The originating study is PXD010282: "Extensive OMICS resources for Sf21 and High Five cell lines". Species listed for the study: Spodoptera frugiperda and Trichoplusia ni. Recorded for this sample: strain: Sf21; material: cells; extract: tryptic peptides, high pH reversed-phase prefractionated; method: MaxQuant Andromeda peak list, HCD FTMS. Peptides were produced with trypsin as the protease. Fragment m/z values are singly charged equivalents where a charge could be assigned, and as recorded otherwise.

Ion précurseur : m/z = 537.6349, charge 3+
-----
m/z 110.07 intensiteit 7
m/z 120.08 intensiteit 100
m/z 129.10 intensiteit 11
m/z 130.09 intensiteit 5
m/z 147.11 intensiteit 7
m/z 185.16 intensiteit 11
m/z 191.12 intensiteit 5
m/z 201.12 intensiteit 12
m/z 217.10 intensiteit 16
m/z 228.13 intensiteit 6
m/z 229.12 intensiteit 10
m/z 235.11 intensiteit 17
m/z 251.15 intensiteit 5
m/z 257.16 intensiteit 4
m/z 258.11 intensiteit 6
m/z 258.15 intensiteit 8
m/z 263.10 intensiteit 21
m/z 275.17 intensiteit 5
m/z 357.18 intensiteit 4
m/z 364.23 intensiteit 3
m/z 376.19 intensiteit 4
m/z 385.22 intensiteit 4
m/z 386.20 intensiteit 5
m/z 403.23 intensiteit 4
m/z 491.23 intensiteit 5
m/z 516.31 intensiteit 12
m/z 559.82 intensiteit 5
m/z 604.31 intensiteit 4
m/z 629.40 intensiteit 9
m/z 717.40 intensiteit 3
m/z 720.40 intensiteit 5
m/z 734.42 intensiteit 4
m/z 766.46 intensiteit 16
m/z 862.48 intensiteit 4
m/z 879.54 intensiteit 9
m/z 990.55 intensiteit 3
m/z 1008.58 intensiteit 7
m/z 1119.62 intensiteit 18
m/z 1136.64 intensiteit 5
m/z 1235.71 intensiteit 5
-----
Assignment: FDLVQELHILQQK, probability 99%
Modifications: none
Chemical formula: C74H119N19O21
Precursor error: +0.0 ppm
Share of listed intensity explained: 85%
Bond coverage: 11 of 12
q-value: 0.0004
Fragment assignments:
imm F: 120.08
b2: 263.10
y9-NH3: 1119.62
a2: 235.11
y6: 766.46
y4: 516.31
int(DL-CO): 201.12
y1-H2O: 129.10
int(DL): 229.12
y5: 629.40
y7: 879.54
y2-NH3: 258.15
y8: 1008.58
y1: 147.11
imm H: 110.07
int(VQ): 228.13
int(QE): 258.11
y3-NH3: 386.20
y2: 275.17
y1-NH3: 130.09
y9: 1136.64
int(LH): 251.15
y9-H2O²⁺: 559.82
y10: 1235.71
int(VQE): 357.18
y2-H2O: 257.16
y3-H2O: 385.22
b3: 376.19
y3: 403.23
int(LHI): 364.23